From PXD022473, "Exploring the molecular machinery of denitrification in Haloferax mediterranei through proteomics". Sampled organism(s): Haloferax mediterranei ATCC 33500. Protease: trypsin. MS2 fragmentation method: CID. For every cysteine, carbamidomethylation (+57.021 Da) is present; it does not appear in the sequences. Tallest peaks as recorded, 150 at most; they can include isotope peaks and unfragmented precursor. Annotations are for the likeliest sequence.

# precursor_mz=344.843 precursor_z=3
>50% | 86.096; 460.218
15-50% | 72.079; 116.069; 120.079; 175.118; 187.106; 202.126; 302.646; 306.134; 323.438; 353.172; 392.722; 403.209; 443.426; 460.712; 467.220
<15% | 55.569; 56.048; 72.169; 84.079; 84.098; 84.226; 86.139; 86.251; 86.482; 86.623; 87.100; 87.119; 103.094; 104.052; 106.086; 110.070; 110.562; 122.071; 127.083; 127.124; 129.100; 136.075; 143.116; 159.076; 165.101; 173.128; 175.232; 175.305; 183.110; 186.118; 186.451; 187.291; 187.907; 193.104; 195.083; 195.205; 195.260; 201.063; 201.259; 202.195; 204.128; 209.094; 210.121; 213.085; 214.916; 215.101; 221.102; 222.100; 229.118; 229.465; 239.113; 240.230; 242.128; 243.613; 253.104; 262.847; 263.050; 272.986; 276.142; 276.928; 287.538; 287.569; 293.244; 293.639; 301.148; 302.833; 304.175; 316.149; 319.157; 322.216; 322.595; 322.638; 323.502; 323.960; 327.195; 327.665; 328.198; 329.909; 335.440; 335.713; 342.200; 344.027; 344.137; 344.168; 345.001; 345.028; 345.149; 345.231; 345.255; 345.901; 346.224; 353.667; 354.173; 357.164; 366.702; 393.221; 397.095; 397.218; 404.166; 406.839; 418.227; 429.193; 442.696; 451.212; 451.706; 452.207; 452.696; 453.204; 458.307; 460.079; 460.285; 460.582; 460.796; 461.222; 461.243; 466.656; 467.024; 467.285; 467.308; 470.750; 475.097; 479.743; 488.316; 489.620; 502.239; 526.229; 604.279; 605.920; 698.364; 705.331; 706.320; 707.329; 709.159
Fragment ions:
  175.118 y1 +R
  467.220 y3 +YE
  604.279 y4 +H
  302.646 y4^2
  705.331 y5 +T
  353.172 y5^2
  460.218 y7^2 +DV
  229.118 b2 +LD
  293.639 y4-H2O^2
  451.212 y7-H2O^2
  451.706 y7-NH3^2
  316.149 internal-DVT
  72.079 immonium V
  86.096 immonium L/I
  110.070 immonium H
  136.075 immonium Y
Likeliest peptide: LDVTHYER
Match confidence: 99%
Mods: none; Formula: C45H69N13O15; Theoretical neutral mass: 1031.5036 Da; Matched intensity: 32%; Backbone bonds with an ion: 6 of 7; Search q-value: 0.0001